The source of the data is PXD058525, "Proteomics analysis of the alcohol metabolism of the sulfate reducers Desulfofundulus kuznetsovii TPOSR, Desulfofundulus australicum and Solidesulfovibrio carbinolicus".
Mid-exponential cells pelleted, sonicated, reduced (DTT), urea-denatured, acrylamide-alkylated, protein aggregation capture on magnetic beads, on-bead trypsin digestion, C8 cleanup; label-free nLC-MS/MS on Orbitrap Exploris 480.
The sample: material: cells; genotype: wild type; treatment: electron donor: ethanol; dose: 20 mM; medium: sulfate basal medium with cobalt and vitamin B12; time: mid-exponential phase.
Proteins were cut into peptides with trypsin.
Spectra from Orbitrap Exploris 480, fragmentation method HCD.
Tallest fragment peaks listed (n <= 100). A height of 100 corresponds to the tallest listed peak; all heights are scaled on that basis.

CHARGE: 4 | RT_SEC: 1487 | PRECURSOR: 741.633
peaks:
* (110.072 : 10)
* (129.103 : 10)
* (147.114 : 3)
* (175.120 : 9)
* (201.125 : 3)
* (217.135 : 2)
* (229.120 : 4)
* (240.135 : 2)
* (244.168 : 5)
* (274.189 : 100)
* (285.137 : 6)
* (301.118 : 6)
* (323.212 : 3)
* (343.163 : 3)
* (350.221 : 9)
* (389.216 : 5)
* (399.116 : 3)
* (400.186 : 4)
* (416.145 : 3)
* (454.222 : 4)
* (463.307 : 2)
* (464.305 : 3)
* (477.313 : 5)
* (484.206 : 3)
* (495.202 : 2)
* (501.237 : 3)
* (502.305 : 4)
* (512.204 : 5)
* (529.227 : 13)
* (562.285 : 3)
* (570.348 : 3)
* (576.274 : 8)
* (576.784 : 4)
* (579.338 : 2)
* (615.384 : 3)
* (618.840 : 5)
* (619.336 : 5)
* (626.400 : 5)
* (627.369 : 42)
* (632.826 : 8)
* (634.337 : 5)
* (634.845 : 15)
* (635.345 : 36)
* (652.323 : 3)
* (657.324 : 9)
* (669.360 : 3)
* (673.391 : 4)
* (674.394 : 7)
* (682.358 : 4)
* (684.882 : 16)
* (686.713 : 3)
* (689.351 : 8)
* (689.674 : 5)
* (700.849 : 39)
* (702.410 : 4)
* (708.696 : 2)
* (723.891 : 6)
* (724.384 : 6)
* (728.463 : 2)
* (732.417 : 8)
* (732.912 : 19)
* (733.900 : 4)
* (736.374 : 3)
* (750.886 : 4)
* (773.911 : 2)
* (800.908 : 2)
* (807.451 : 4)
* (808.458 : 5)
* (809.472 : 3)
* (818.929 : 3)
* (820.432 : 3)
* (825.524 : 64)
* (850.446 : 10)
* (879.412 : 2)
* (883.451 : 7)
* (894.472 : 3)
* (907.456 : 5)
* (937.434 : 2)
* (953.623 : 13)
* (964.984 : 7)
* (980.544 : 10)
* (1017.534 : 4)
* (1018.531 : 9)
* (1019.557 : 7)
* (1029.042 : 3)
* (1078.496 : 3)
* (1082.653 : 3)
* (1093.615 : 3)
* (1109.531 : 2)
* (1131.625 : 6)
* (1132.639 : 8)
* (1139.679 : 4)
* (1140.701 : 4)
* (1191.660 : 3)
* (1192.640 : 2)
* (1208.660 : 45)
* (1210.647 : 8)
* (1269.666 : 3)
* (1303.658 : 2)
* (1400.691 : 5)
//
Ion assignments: 175.120 (y1); 1078.496 (y9); 1303.658 (y11); 652.323 (y11++); 1400.691 (y12); 700.849 (y12++); 800.908 (y14++); 850.446 (y15++); 1029.042 (y18++); 285.137 (b2); 454.222 (b7++); 576.274 (b9++); 632.826 (b10++); 682.358 (b11++); 773.911 (b13-NH3++); 110.072 (immonium H)
Top hit: FHKPHMEPFIVTVPPKAESEMEINR 90%
Mods: none | Share of listed intensity explained: 15% | Backbone bonds with an ion: 9 of 24 | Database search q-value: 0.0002 | Observed mass: 2962.503 Da | Stretches of unproven order: F1-H2, K3-E7, P8-F9, T12-V13, P15-K16, A17-N24